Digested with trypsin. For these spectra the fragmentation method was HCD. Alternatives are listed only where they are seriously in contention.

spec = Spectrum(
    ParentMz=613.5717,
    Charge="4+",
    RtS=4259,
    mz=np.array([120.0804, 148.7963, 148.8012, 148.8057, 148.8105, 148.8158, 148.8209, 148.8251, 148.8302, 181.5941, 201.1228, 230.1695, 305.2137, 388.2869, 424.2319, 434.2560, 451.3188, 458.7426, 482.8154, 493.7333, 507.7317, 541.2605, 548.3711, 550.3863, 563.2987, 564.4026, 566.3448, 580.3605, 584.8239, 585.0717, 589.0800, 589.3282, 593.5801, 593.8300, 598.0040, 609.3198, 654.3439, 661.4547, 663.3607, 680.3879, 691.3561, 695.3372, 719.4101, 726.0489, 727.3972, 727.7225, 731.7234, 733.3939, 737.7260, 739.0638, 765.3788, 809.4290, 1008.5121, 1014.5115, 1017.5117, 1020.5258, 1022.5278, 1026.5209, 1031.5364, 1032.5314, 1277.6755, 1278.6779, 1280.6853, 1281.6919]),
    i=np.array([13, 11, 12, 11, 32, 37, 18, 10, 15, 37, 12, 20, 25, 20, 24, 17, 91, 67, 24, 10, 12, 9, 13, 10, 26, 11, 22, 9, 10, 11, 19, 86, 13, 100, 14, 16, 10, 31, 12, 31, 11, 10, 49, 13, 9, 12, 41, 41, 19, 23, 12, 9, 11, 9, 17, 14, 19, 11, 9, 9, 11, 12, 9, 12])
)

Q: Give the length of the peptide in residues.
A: It has 14 residues.

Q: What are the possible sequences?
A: [TMTpro]-EEQRS[Phospho]PFNDRFPLK[TMTpro], 99%

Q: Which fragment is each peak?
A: 120.0804 = imm(F), 305.2137 = cleaved tag, 424.2319 = b4++, 434.2560 = b1, 451.3188 = y1, 458.7426 = b5-H3PO4++, 482.8154 = y5++, 507.7317 = b5++, 563.2987 = b2, 564.4026 = y2, 589.0800 = prec-H3PO4++++, 609.3198 = prec-NH3++++, 661.4547 = y3, 663.3607 = a3, 691.3561 = b3, 695.3372 = b9-H3PO4++, 719.4101 = y9++

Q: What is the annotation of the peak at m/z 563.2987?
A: For m/z 563.2987, the assignment is b2: the first 2 residues (EE), charge 1+.

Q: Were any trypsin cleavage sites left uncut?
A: The enzyme failed to cut after R4 and R10, giving a count of 2.